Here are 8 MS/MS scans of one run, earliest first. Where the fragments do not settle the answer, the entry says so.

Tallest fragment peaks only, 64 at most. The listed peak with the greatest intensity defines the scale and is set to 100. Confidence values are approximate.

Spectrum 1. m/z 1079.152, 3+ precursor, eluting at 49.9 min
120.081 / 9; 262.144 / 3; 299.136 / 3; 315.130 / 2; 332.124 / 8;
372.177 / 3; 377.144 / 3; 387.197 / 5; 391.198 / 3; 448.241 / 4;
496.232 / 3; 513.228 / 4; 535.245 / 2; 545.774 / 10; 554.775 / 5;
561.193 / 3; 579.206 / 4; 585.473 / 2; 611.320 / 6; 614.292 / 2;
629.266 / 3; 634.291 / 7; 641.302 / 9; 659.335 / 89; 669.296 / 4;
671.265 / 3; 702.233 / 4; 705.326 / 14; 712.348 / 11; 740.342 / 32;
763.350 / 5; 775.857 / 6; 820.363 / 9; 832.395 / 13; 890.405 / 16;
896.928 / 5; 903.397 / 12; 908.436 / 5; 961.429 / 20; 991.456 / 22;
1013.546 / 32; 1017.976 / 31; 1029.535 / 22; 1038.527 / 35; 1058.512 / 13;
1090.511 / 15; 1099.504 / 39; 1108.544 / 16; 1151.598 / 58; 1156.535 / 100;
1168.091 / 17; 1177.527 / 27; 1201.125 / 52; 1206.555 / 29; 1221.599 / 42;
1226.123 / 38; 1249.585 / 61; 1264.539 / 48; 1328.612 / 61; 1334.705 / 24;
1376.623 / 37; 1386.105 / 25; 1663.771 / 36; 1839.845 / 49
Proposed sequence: DSFNDGTSVNYLEELEEAYRQDPNSVDK isolated at M+1
Confidence: 99%
Share of listed intensity explained: 45%
Bonds covered: 14 of 27
Source protein: 2-oxoglutarate dehydrogenase, mitochondrial (PPAR00522_LOCUS21743, A0A7S0YTI5)
Explained peaks:
120.081 / 9 imm F; 262.144 / 3 y2; 299.136 / 3 int PNS; 315.130 / 2 n/a; 332.124 / 8 b3-18;
372.177 / 3 int LEE; 377.144 / 3 int FND; 387.197 / 5 n/a; 391.198 / 3 int NYL; 448.241 / 4 y4;
496.232 / 3 n/a; 513.228 / 4 int PNSVD; 535.245 / 2 n/a; 545.774 / 10 n/a; 554.775 / 5 n/a;
561.193 / 3 b5-18; 579.206 / 4 b5; 585.473 / 2 n/a; 611.320 / 6 n/a; 614.292 / 2 n/a;
629.266 / 3 n/a; 634.291 / 7 n/a; 641.302 / 9 n/a; 659.335 / 89 y6; 669.296 / 4 n/a;
671.265 / 3 n/a; 702.233 / 4 n/a; 705.326 / 14 n/a; 712.348 / 11 n/a; 740.342 / 32 n/a;
763.350 / 5 n/a; 775.857 / 6 y13^2; 820.363 / 9 n/a; 832.395 / 13 y14^2; 890.405 / 16 n/a;
896.928 / 5 y15^2; 903.397 / 12 n/a; 908.436 / 5 n/a; 961.429 / 20 y16^2; 991.456 / 22 n/a;
1013.546 / 32 n/a; 1017.976 / 31 y17^2; 1029.535 / 22 n/a; 1038.527 / 35 n/a; 1058.512 / 13 y9;
1090.511 / 15 y18-18^2; 1099.504 / 39 y18^2; 1108.544 / 16 n/a; 1151.598 / 58 n/a; 1156.535 / 100 y19^2;
1168.091 / 17 n/a; 1177.527 / 27 n/a; 1201.125 / 52 n/a; 1206.555 / 29 n/a; 1221.599 / 42 y10;
1226.123 / 38 n/a; 1249.585 / 61 y21^2; 1264.539 / 48 n/a; 1328.612 / 61 y23^2; 1334.705 / 24 n/a;
1376.623 / 37 n/a; 1386.105 / 25 n/a; 1663.771 / 36 y14; 1839.845 / 49 n/a

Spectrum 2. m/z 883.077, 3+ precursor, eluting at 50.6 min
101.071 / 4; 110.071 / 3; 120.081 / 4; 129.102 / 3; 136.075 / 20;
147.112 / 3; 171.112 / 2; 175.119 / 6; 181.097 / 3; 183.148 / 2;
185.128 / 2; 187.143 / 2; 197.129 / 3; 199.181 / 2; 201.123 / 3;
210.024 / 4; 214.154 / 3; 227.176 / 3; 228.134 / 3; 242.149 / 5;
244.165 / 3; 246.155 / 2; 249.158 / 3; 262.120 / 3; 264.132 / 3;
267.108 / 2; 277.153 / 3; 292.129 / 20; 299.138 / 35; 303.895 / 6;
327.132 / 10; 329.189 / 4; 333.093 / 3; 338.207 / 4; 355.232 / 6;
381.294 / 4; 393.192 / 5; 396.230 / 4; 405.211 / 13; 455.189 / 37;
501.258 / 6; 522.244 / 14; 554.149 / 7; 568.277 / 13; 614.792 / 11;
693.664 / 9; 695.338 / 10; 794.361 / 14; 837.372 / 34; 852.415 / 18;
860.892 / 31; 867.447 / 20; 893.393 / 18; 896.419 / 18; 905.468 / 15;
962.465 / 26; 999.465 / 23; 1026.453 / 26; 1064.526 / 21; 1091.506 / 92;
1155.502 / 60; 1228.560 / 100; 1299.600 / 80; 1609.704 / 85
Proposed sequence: YYQLLYQYFAHENNYLEM(ox)AR isolated at M+2
Confidence: 95%
Share of listed intensity explained: 57%
Bonds covered: 9 of 19
Source protein: PCI domain-containing protein (PPAR00522_LOCUS5619, A0A7S0UQS6)
Explained peaks:
101.071 / 4 imm Q; 110.071 / 3 imm H; 120.081 / 4 imm F; 129.102 / 3 n/a; 136.075 / 20 imm Y;
147.112 / 3 n/a; 171.112 / 2 n/a; 175.119 / 6 y1; 181.097 / 3 n/a; 183.148 / 2 n/a;
185.128 / 2 n/a; 187.143 / 2 n/a; 197.129 / 3 n/a; 199.181 / 2 n/a; 201.123 / 3 n/a;
210.024 / 4 n/a; 214.154 / 3 n/a; 227.176 / 3 n/a; 228.134 / 3 n/a; 242.149 / 5 n/a;
244.165 / 3 n/a; 246.155 / 2 y2; 249.158 / 3 n/a; 262.120 / 3 n/a; 264.132 / 3 n/a;
267.108 / 2 n/a; 277.153 / 3 n/a; 292.129 / 20 n/a; 299.138 / 35 a2; 303.895 / 6 n/a;
327.132 / 10 b2; 329.189 / 4 n/a; 333.093 / 3 n/a; 338.207 / 4 n/a; 355.232 / 6 int QLL;
381.294 / 4 n/a; 393.192 / 5 y3; 396.230 / 4 n/a; 405.211 / 13 int YQL; 455.189 / 37 b3;
501.258 / 6 n/a; 522.244 / 14 n/a; 554.149 / 7 n/a; 568.277 / 13 b4; 614.792 / 11 n/a;
693.664 / 9 n/a; 695.338 / 10 n/a; 794.361 / 14 n/a; 837.372 / 34 y13^2; 852.415 / 18 n/a;
860.892 / 31 n/a; 867.447 / 20 n/a; 893.393 / 18 n/a; 896.419 / 18 n/a; 905.468 / 15 n/a;
962.465 / 26 y8-64; 999.465 / 23 n/a; 1026.453 / 26 y8; 1064.526 / 21 n/a; 1091.506 / 92 y9-64;
1155.502 / 60 y9; 1228.560 / 100 y10-64; 1299.600 / 80 y11-64; 1609.704 / 85 n/a

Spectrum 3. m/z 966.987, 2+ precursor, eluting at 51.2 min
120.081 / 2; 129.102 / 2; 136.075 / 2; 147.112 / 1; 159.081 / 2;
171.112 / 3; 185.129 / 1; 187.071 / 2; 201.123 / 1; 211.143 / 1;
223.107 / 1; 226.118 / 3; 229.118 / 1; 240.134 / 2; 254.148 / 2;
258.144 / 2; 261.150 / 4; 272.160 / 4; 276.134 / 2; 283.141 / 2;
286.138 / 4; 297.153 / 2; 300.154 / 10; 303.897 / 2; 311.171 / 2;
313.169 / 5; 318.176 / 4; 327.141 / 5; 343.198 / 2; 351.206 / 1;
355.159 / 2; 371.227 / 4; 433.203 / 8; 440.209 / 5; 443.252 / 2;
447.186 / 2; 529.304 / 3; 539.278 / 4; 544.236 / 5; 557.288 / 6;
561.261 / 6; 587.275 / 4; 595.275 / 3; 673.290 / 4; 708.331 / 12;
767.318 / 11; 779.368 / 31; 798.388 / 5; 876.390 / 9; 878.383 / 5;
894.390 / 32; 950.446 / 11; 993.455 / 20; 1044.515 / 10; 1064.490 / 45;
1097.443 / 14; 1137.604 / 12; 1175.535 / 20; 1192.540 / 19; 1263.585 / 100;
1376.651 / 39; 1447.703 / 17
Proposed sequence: LGEVSAIAQAVDAFQN(deam)GNK
Confidence: 98%
Share of listed intensity explained: 78%
Bonds covered: 16 of 18
Explained peaks:
120.081 / 2 imm F; 129.102 / 2 y1-18; 136.075 / 2 n/a; 147.112 / 1 y1; 159.081 / 2 n/a;
171.112 / 3 b2; 185.129 / 1 int AI; 187.071 / 2 int GE; 201.123 / 1 int EV-28; 211.143 / 1 n/a;
223.107 / 1 n/a; 226.118 / 3 n/a; 229.118 / 1 int EV; 240.134 / 2 int VSA-18; 254.148 / 2 n/a;
258.144 / 2 int VSA; 261.150 / 4 y2; 272.160 / 4 a3; 276.134 / 2 int FQ; 283.141 / 2 n/a;
286.138 / 4 int GEV; 297.153 / 2 n/a; 300.154 / 10 b3; 303.897 / 2 n/a; 311.171 / 2 n/a;
313.169 / 5 n/a; 318.176 / 4 y3; 327.141 / 5 n/a; 343.198 / 2 int SAIA; 351.206 / 1 n/a;
355.159 / 2 n/a; 371.227 / 4 int VSAI; 433.203 / 8 y4; 440.209 / 5 n/a; 443.252 / 2 n/a;
447.186 / 2 n/a; 529.304 / 3 n/a; 539.278 / 4 b6-18; 544.236 / 5 y5-17; 557.288 / 6 b6;
561.261 / 6 y5; 587.275 / 4 n/a; 595.275 / 3 n/a; 673.290 / 4 n/a; 708.331 / 12 y6;
767.318 / 11 n/a; 779.368 / 31 y7; 798.388 / 5 n/a; 876.390 / 9 y8-18; 878.383 / 5 n/a;
894.390 / 32 y8; 950.446 / 11 n/a; 993.455 / 20 y9; 1044.515 / 10 n/a; 1064.490 / 45 y10;
1097.443 / 14 n/a; 1137.604 / 12 n/a; 1175.535 / 20 y11-17; 1192.540 / 19 y11; 1263.585 / 100 y12;
1376.651 / 39 y13; 1447.703 / 17 y14

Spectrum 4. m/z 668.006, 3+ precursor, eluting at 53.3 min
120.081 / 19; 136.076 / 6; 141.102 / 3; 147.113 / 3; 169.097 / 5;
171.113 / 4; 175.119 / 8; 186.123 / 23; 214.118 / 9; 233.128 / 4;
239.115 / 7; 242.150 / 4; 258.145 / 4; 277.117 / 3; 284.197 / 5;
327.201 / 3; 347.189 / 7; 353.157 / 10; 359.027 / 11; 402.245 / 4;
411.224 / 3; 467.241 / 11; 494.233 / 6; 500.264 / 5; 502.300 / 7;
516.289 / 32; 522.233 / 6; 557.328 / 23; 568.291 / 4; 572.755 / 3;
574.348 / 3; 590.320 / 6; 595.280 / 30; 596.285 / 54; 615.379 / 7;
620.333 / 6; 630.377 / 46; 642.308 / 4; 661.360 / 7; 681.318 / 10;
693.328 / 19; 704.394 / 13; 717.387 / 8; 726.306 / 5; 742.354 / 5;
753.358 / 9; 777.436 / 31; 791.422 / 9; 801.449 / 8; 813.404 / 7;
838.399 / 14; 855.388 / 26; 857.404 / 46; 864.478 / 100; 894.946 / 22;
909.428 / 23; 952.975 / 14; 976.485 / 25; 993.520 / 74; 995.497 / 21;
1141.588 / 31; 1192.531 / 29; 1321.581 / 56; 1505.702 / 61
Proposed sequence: NVLAVAIETDYSFPLAEK plus a sodium ion in place of a proton (+21.982 Da), site not determined
Confidence: 90%
Source protein: 60S acidic ribosomal protein P0 (PPAR00522_LOCUS22097, A0A7S0YXH1)
Explained peaks:
120.081 / 19 imm F; 136.076 / 6 imm Y; 141.102 / 3 n/a; 147.113 / 3 y1; 169.097 / 5 n/a;
171.113 / 4 n/a; 175.119 / 8 n/a; 186.123 / 23 a2; 214.118 / 9 b2; 233.128 / 4 n/a;
239.115 / 7 n/a; 242.150 / 4 int AVA; 258.145 / 4 y2-18; 277.117 / 3 n/a; 284.197 / 5 int VLA;
327.201 / 3 b3; 347.189 / 7 y3; 353.157 / 10 n/a; 359.027 / 11 n/a; 402.245 / 4 n/a;
411.224 / 3 n/a; 467.241 / 11 n/a; 494.233 / 6 n/a; 500.264 / 5 n/a; 502.300 / 7 n/a;
516.289 / 32 n/a; 522.233 / 6 n/a; 557.328 / 23 y5; 568.291 / 4 n/a; 572.755 / 3 n/a;
574.348 / 3 n/a; 590.320 / 6 n/a; 595.280 / 30 n/a; 596.285 / 54 n/a; 615.379 / 7 n/a;
620.333 / 6 n/a; 630.377 / 46 n/a; 642.308 / 4 n/a; 661.360 / 7 n/a; 681.318 / 10 n/a;
693.328 / 19 n/a; 704.394 / 13 y6; 717.387 / 8 n/a; 726.306 / 5 n/a; 742.354 / 5 n/a;
753.358 / 9 y13^2; 777.436 / 31 n/a; 791.422 / 9 y7; 801.449 / 8 n/a; 813.404 / 7 n/a;
838.399 / 14 y15^2; 855.388 / 26 n/a; 857.404 / 46 n/a; 864.478 / 100 n/a; 894.946 / 22 y16^2;
909.428 / 23 n/a; 952.975 / 14 n/a; 976.485 / 25 n/a; 993.520 / 74 n/a; 995.497 / 21 n/a;
1141.588 / 31 n/a; 1192.531 / 29 y10; 1321.581 / 56 y11; 1505.702 / 61 y13

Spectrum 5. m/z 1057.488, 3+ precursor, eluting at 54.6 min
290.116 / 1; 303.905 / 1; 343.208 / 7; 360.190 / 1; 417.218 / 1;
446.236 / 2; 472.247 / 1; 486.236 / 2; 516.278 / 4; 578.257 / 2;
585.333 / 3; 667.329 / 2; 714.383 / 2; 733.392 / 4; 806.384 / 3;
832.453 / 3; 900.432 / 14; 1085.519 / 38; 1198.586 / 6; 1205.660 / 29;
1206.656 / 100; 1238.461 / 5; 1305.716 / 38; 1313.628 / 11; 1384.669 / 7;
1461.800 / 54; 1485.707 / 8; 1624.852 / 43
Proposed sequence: WLQDEYNC(cam)EVVTFTADLGQGEELEPAR isolated at M+1
Confidence: 85%
Next best: another sequence or form 15%
Share of listed intensity explained: 26%
Bonds covered: 11 of 26
Source protein: argininosuccinate synthase (PPAR00522_LOCUS6991, A0A7S0YDN8)
Explained peaks:
290.116 / 1 n/a; 303.905 / 1 n/a; 343.208 / 7 y3; 360.190 / 1 n/a; 417.218 / 1 n/a;
446.236 / 2 n/a; 472.247 / 1 y4; 486.236 / 2 n/a; 516.278 / 4 n/a; 578.257 / 2 n/a;
585.333 / 3 y5; 667.329 / 2 n/a; 714.383 / 2 y6; 733.392 / 4 n/a; 806.384 / 3 n/a;
832.453 / 3 n/a; 900.432 / 14 y8; 1085.519 / 38 y10; 1198.586 / 6 y11; 1205.660 / 29 n/a;
1206.656 / 100 n/a; 1238.461 / 5 b9; 1305.716 / 38 n/a; 1313.628 / 11 y12; 1384.669 / 7 y13;
1461.800 / 54 n/a; 1485.707 / 8 y14; 1624.852 / 43 n/a

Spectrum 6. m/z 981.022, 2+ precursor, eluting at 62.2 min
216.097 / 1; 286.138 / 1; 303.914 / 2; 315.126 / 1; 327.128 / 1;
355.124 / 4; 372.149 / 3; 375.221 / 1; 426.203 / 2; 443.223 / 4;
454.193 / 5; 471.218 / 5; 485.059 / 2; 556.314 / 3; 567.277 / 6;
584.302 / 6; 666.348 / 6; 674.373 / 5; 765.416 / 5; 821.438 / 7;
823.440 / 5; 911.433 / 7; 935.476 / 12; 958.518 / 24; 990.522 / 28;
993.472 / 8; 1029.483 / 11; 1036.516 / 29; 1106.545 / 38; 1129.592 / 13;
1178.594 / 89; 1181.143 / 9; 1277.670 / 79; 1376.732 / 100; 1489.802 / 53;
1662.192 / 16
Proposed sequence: ANEGVIVVAATNFAEVLDK isolated at M+1
Confidence: 98%
Share of listed intensity explained: 72%
Bonds covered: 11 of 18
Source protein: AAA+ ATPase domain-containing protein (PPAR00522_LOCUS11629, A0A7S0V2B2)
Explained peaks:
216.097 / 1 int TN; 286.138 / 1 int EGV; 303.914 / 2 n/a; 315.126 / 1 b3; 327.128 / 1 n/a;
355.124 / 4 b4-17; 372.149 / 3 b4; 375.221 / 1 y3; 426.203 / 2 n/a; 443.223 / 4 a5;
454.193 / 5 b5-17; 471.218 / 5 b5; 485.059 / 2 n/a; 556.314 / 3 n/a; 567.277 / 6 b6-17;
584.302 / 6 b6; 666.348 / 6 b7-17; 674.373 / 5 y6; 765.416 / 5 b8-17; 821.438 / 7 y7;
823.440 / 5 n/a; 911.433 / 7 n/a; 935.476 / 12 y8; 958.518 / 24 n/a; 990.522 / 28 n/a;
993.472 / 8 n/a; 1029.483 / 11 n/a; 1036.516 / 29 y9; 1106.545 / 38 n/a; 1129.592 / 13 n/a;
1178.594 / 89 y11; 1181.143 / 9 n/a; 1277.670 / 79 y12; 1376.732 / 100 y13; 1489.802 / 53 y14;
1662.192 / 16 n/a

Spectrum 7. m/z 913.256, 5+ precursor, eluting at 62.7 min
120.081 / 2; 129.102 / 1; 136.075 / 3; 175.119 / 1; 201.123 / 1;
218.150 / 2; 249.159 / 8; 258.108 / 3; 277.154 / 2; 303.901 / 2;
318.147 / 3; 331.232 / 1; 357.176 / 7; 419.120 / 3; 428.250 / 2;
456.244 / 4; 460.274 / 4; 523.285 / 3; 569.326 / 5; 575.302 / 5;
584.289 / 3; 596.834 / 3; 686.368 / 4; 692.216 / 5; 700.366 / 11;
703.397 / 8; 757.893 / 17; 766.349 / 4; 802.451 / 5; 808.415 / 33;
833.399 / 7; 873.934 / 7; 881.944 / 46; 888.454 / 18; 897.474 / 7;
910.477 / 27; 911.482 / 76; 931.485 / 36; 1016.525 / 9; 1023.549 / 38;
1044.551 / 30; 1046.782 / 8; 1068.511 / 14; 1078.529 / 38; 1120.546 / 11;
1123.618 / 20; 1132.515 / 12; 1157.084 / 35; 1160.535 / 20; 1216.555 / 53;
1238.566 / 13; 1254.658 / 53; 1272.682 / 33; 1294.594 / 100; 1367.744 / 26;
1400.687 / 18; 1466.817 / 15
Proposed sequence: IYC(cam)EETGDNKW(diox)AALLDHLVGNVGIVFTNQDLNQVKDEIAK
Confidence: 30%
Next best: another sequence or form 70%
Explained peaks:
120.081 / 2 imm F; 129.102 / 1 y1-18; 136.075 / 3 imm Y; 175.119 / 1 n/a; 201.123 / 1 y2-17;
218.150 / 2 y2; 249.159 / 8 a2; 258.108 / 3 n/a; 277.154 / 2 b2; 303.901 / 2 n/a;
318.147 / 3 n/a; 331.232 / 1 y3; 357.176 / 7 int QDL; 419.120 / 3 int C(cam)EE; 428.250 / 2 n/a;
456.244 / 4 n/a; 460.274 / 4 y4; 523.285 / 3 n/a; 569.326 / 5 n/a; 575.302 / 5 y5;
584.289 / 3 n/a; 596.834 / 3 n/a; 686.368 / 4 y6-17; 692.216 / 5 n/a; 700.366 / 11 n/a;
703.397 / 8 y6; 757.893 / 17 y13^2; 766.349 / 4 n/a; 802.451 / 5 y7; 808.415 / 33 y14^2;
833.399 / 7 n/a; 873.934 / 7 n/a; 881.944 / 46 y15^2; 888.454 / 18 n/a; 897.474 / 7 n/a;
910.477 / 27 n/a; 911.482 / 76 n/a; 931.485 / 36 y16^2; 1016.525 / 9 y18^2; 1023.549 / 38 n/a;
1044.551 / 30 y9; 1046.782 / 8 n/a; 1068.511 / 14 n/a; 1078.529 / 38 n/a; 1120.546 / 11 n/a;
1123.618 / 20 n/a; 1132.515 / 12 n/a; 1157.084 / 35 n/a; 1160.535 / 20 n/a; 1216.555 / 53 b21^2;
1238.566 / 13 n/a; 1254.658 / 53 y11-18; 1272.682 / 33 y11; 1294.594 / 100 b23^2; 1367.744 / 26 n/a;
1400.687 / 18 b25^2; 1466.817 / 15 n/a

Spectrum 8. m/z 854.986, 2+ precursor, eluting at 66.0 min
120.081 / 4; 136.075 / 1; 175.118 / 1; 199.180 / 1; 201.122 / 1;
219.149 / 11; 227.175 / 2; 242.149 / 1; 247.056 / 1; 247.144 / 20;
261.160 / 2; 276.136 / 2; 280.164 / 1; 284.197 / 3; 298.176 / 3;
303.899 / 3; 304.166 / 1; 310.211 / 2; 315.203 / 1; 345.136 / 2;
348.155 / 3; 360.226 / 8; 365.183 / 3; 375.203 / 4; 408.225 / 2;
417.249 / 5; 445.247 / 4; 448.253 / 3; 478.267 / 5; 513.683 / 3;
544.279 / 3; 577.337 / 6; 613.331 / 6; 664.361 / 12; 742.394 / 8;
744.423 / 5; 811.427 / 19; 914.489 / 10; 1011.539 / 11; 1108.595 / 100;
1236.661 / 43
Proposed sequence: FVILGAPSIFSVLW(diox)K
Confidence: 90%
Share of listed intensity explained: 79%
Bonds covered: 10 of 14
Source protein: CRAL-TRIO domain-containing protein (PPAR00522_LOCUS8850, A0A7S0UYL0)
Explained peaks:
120.081 / 4 imm F; 136.075 / 1 n/a; 175.118 / 1 n/a; 199.180 / 1 int IL-28; 201.122 / 1 int SI;
219.149 / 11 a2; 227.175 / 2 int IL; 242.149 / 1 int LGA; 247.056 / 1 n/a; 247.144 / 20 b2;
261.160 / 2 int IF; 276.136 / 2 n/a; 280.164 / 1 int PSI-18; 284.197 / 3 int ILG; 298.176 / 3 int PSI;
303.899 / 3 n/a; 304.166 / 1 n/a; 310.211 / 2 n/a; 315.203 / 1 n/a; 345.136 / 2 n/a;
348.155 / 3 y2-17; 360.226 / 8 b3; 365.183 / 3 y2; 375.203 / 4 n/a; 408.225 / 2 n/a;
417.249 / 5 n/a; 445.247 / 4 n/a; 448.253 / 3 n/a; 478.267 / 5 y3; 513.683 / 3 n/a;
544.279 / 3 n/a; 577.337 / 6 y4; 613.331 / 6 n/a; 664.361 / 12 y5; 742.394 / 8 n/a;
744.423 / 5 n/a; 811.427 / 19 y6; 914.489 / 10 n/a; 1011.539 / 11 y8; 1108.595 / 100 y9;
1236.661 / 43 y11

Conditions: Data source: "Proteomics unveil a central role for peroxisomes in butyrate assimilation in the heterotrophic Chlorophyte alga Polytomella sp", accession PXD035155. This one is from Polytomella sp. SAG 198.80. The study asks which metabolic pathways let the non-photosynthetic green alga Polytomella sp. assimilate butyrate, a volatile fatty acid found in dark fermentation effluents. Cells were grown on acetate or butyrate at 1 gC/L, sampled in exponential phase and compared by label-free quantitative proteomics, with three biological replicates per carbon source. Conditions of this sample: strain: SAG 198.80; material: cells; medium: HAP medium with acetate (1 gC/L); time: exponential growth phase. Digested with trypsin. Instrument used: Q Exactive HF.